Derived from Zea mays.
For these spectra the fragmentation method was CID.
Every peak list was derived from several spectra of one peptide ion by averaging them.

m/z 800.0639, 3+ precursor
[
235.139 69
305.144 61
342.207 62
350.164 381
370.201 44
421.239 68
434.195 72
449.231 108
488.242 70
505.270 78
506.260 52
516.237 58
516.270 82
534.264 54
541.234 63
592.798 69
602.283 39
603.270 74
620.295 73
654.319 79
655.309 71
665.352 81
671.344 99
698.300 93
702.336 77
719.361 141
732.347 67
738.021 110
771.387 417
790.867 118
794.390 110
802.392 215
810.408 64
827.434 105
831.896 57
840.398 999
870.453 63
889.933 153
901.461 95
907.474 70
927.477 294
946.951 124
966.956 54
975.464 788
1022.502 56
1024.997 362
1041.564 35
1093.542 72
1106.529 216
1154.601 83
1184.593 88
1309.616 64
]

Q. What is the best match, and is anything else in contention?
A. SVYVGNVPSSVSEADLENEFKK, 0.99

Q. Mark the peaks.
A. 840.398 (y15++); 975.464 (y18++); 350.164 (b3); 1024.997 (y19++); 1106.529 (y20++); 889.933 (y16++); 719.361 (b7); 946.951 (y17++); 738.021 (y20+++); 794.390 (y6); 449.231 (b4); 665.352 (y5); 702.336 (b7-NH3); 603.270 (b6-NH3); 620.295 (b6); 434.195 (YVGN internal); 1093.542 (y9); 655.309 (y11++); 907.474 (y7); 488.242 (b5-H2O); 421.239 (a4); 1309.616 (y11); 1022.502 (y8); 966.956 (y18-NH3++); 370.201 (VGNV internal); 602.283 (b6-H2O)